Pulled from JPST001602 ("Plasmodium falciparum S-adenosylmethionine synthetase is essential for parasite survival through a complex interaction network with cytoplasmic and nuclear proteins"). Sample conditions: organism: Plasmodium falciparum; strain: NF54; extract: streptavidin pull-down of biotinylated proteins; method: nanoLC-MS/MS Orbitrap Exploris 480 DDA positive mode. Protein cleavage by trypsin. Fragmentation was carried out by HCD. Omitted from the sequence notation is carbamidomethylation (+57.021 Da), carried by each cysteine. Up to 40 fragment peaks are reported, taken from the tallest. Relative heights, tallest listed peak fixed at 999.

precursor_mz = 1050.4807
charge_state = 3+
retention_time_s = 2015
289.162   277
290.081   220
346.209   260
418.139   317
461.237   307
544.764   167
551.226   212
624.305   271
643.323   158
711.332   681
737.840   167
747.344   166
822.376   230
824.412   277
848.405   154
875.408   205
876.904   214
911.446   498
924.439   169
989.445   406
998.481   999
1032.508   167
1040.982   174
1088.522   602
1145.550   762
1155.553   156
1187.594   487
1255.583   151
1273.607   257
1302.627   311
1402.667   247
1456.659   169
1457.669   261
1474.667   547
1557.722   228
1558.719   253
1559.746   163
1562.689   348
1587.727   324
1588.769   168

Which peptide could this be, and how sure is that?
SYYHPVQNVVDGDLCEQFSSLSYDAQK
Estimated probability: 0.99

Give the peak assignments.
290.08 internal CE, 346.21 y3, 418.14 internal CEQ, 461.24 y4, 544.76 b9²⁺, 551.23 b4, 624.31 y5, 711.33 y6, 737.84 b13²⁺, 747.34 b6, 824.41 y7, 875.41 b7, 911.45 y8, 989.45 b8, 998.48 y9, 1088.52 b9, 1145.55 y10, 1187.59 b10, 1255.58 y11-H2O, 1273.61 y11, 1302.63 b11, 1402.67 y12, 1456.66 b13-H2O, 1457.67 b13-H2O iso1, 1474.67 b13, 1559.75 a14, 1562.69 y13, 1587.73 b14